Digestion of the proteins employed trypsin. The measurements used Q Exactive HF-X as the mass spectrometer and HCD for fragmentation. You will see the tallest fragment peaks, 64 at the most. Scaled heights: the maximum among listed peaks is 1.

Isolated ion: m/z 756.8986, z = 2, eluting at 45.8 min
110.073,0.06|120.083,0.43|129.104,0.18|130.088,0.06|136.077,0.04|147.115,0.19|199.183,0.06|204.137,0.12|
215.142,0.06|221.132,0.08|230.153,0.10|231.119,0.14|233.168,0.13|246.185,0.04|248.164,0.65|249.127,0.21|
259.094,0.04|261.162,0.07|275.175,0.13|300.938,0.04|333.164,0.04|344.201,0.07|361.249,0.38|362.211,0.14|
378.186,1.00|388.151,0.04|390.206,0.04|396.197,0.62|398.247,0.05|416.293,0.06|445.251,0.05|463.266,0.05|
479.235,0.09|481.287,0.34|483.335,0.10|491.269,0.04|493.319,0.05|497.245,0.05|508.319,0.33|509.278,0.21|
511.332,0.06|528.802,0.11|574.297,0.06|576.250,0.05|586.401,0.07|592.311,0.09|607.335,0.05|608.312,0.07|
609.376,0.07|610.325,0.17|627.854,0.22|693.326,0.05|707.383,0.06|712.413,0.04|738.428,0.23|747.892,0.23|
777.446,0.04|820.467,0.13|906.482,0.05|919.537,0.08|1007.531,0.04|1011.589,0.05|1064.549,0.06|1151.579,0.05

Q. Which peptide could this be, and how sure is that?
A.
  EEPTHVLVAFDAGK: 99%

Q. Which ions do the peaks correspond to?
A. y_1 at 147.12, y_2 at 204.14, y_3 at 275.18, y_4 at 390.21, y_6 at 608.31, y_7 at 707.38, y_8 at 820.47, y_9 at 919.54, y_10^2+ at 528.80, y_12^2+ at 627.85, b_2 at 259.09, b_6 at 693.33, y_1-18 at 129.10, y_1-17 at 130.09, b_5-18 at 576.25, parent-18^2+ at 747.89, immonium H at 110.07, immonium F at 120.08
Probably co-isolated: FTNSGTEAVMSTIR (2+), giving b_2 at 249.13, y_5 at 607.34, y_8 at 906.48, y_9 at 1007.53, y_10 at 1064.55